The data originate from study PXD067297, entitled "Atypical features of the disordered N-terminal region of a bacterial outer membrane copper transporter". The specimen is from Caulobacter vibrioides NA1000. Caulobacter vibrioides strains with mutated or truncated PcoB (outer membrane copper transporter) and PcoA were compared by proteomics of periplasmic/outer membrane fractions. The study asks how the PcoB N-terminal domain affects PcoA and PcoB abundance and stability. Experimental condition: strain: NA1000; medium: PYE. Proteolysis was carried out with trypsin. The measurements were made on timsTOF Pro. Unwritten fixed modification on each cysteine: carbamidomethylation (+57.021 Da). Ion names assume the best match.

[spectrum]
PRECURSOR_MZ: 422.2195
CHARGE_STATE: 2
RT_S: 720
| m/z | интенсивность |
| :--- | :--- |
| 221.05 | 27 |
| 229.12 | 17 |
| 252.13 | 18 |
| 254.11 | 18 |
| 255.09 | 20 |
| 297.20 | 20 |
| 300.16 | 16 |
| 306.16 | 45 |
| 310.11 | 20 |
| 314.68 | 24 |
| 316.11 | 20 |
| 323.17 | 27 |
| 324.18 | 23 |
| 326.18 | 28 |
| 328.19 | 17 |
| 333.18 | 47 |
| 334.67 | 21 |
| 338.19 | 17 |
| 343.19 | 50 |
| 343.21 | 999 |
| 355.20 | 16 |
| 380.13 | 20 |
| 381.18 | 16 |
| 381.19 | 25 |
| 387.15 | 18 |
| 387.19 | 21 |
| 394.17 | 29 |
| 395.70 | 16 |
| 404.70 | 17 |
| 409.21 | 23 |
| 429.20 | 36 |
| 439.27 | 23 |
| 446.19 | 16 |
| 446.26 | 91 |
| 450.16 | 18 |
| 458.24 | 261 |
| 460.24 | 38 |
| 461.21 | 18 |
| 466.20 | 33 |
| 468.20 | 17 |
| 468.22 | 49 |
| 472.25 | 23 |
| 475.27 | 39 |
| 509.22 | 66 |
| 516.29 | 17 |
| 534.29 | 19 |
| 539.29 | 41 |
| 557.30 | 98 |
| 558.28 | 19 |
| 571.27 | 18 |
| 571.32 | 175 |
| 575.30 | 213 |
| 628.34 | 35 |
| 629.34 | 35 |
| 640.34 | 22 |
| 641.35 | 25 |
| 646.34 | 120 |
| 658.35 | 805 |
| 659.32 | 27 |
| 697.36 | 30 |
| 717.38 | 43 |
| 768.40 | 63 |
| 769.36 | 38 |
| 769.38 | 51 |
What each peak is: 326.18 -> y3-NH3; 343.21 -> y3; 458.24 -> y4; 571.32 -> y5; 640.34 -> y6-H2O; 658.35 -> y6; 768.40 -> y7-H2O; 769.38 -> y7-NH3
Top candidate: GQSIDPAR
Probability correct: 99%
Calculated monoisotopic mass: 842.4246 Da | Share of listed intensity explained: 56% | Bonds covered: 4 of 7 | Source protein: TonB-dependent receptor (CCNA_00858, A0A0H3C6P3) | Location: 408-415 | Organism: Caulobacter vibrioides | Neutral mass: 842.424 Da